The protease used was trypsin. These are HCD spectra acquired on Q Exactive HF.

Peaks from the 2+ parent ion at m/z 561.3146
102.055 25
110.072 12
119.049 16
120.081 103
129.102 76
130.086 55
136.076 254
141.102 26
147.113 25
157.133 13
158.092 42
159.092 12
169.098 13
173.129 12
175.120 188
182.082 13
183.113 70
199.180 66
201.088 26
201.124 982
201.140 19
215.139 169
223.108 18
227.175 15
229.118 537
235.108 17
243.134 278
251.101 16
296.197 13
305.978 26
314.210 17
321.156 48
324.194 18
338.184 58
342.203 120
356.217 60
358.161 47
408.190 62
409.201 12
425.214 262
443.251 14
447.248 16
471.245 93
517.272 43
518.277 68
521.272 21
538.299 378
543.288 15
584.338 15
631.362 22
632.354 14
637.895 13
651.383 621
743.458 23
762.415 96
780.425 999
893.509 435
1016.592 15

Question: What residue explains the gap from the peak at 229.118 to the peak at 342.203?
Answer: The gap is 113.085, which matches leucine or isoleucine (L/I), residue mass 113.084.

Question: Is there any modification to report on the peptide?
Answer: Nope.

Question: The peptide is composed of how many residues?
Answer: 9 amino acid residues.

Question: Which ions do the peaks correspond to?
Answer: 175.12 -> y1, 338.18 -> y2, 425.21 -> y3, 538.30 -> y4, 651.38 -> y5, 780.43 -> y6, 893.51 -> y7, 229.12 -> b2, 342.20 -> b3, 471.25 -> b4, 158.09 -> y1-17, 321.16 -> y2-17, 408.19 -> y3-17, 521.27 -> y4-17, 762.42 -> y6-18, 324.19 -> b3-18, 201.12 -> a2, 314.21 -> a3, 443.25 -> a4, 199.18 -> internal LI-28, 215.14 -> internal IE-28, 223.11 -> internal SY-28, 227.18 -> internal LI, 243.13 -> internal IE, 251.10 -> internal SY, 356.22 -> internal LIE, 102.06 -> immonium E, 136.08 -> immonium Y

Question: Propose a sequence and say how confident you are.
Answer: DLIELISYR - confident

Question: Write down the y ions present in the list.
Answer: y1, y2, y3, y4, y5, y6 and y7.